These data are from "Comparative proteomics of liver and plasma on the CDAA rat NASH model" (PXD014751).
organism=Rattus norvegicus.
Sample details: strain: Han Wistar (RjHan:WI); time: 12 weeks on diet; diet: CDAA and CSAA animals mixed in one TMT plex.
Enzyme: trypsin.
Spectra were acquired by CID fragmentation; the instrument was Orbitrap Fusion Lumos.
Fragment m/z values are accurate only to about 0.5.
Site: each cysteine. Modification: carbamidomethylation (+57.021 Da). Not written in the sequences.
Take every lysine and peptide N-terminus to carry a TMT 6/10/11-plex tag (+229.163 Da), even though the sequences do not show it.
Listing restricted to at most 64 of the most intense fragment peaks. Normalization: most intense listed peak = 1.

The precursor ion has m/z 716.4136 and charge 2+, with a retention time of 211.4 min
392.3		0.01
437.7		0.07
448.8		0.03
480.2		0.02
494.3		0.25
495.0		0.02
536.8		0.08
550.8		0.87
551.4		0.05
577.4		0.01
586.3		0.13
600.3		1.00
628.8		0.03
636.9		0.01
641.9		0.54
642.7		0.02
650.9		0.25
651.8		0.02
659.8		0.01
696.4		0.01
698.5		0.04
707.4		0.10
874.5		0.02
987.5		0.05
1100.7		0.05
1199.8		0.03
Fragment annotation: 577.4 -> b3 +FLS, 874.5 -> b5 +HC, 437.7 -> b5++, 987.5 -> b6 +L, 494.3 -> b6++, 1100.7 -> b7 +L, 550.8 -> b7++, 1199.8 -> b8 +V, 600.3 -> b8++, 650.9 -> b9++ +T, 696.4 -> b4-H2O, 641.9 -> b9-H2O++, 707.4 -> prec-H2O++
Likeliest peptide: FLSHCLLVTL [0.99]
PTMs: only the fixed ones; Calculated monoisotopic mass: 1430.8158 Da; Precursor mass error: -2.2 ppm; Bonds covered: 6 of 9; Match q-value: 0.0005; Observed mass: 1430.813 Da; Specificity: one end was not made by the enzyme; Order not shown by the fragments: F1-S3, H4-C5